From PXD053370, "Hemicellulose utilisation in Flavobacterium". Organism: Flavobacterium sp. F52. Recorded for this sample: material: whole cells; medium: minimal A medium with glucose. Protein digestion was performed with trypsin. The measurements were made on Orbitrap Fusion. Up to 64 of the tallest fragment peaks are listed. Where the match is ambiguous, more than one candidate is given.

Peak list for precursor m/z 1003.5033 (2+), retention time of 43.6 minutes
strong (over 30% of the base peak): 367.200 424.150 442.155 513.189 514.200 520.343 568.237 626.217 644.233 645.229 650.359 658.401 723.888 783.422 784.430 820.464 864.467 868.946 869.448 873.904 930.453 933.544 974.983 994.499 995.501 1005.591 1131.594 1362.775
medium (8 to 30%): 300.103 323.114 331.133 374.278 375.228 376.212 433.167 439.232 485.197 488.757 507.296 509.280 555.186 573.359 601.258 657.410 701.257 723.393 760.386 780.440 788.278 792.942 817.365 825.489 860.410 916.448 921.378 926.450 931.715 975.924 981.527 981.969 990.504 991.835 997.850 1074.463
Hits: {"GPDGDAMGSTLALYHFLLK": "confident"}
Modified residues: none
Molecular formula: C91H140N22O27S
Theoretical neutral mass: 2004.9979 Da
Precursor error: -2.9 ppm
Bond coverage: 15 of 18
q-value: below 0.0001
Peak identities: {"424.150": "b5-H2O", "442.155": "b5", "485.197": "a6", "513.189": "b6", "520.343": "y4", "626.217": "b7-H2O", "644.233": "b7", "657.410": "y5", "701.257": "b8", "788.278": "b9", "817.365": "b16²⁺", "820.464": "y6", "868.946": "y16²⁺", "869.448": "y16²⁺+i", "873.904": "b17²⁺", "926.450": "y17²⁺", "930.453": "b18²⁺", "933.544": "y7", "974.983": "y18²⁺", "994.499": "prec-H2O²⁺", "1362.775": "y12"}